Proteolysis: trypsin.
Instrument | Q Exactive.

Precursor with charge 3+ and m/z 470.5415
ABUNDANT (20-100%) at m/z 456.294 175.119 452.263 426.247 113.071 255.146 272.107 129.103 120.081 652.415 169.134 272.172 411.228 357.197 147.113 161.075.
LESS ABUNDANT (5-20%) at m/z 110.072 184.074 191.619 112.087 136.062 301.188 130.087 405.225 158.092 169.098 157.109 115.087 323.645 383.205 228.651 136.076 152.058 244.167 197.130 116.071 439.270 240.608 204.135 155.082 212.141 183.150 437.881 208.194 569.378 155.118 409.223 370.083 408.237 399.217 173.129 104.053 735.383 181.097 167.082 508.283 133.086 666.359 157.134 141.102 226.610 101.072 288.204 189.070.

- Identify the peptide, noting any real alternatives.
  RRS(+79.97)PS(+79.97)ASSFVR (prob. 95%)

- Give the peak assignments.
  R-NH3 immonium	112.087
F immonium	120.081
b2++	157.109
y1-NH3	158.092
y1	175.119
b3-H3PO4++	191.619
b3++	240.608
b5-H3PO4++	323.645
p-H3PO4+++	437.881
y4	508.283
y6	666.359
y7-H3PO4	735.383